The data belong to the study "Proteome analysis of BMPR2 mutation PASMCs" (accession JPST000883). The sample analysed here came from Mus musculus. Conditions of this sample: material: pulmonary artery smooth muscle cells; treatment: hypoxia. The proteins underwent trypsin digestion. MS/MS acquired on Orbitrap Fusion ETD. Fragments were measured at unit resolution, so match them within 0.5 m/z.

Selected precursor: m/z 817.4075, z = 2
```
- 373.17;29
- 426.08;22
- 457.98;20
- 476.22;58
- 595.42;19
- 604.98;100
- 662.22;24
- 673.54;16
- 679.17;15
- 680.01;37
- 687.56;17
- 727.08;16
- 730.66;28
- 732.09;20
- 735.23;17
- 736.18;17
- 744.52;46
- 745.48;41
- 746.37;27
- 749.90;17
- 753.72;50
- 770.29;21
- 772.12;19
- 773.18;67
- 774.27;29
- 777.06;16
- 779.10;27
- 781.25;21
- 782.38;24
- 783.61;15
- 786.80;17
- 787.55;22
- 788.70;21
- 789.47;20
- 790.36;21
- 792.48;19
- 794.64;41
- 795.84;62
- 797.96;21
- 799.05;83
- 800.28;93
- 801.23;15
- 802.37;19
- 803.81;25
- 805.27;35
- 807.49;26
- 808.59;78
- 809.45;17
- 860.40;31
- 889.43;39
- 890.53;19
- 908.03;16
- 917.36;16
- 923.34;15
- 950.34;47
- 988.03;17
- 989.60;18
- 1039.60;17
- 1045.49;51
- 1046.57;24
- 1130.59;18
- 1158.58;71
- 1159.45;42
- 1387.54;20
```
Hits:
1. FYDYGKDRIPMTK - 99%
Monoisotopic mass: 1632.7970 Da
Error: +2.1 ppm
Explained intensity: 29%
Bond coverage: 4 of 12
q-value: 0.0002
Protein match: Macrophage metalloelastase (Mmp12, P34960)
Location: 44-56
Organism: Mus musculus
Neutral mass: 1632.800 Da
Order not fixed by the main ion series: F1-D3, Y4-K6, R8-I9, P10-K13
Annotation: 373.17 y6^2, 426.08 b3, 476.22 y4, 604.98 y10^2, 745.48 y6, 808.59 prec-H2O^2, 860.40 y7, 889.43 b7, 890.53 b7+i, 1045.49 y9 or b8, 1158.58 b9, 1159.45 b9+i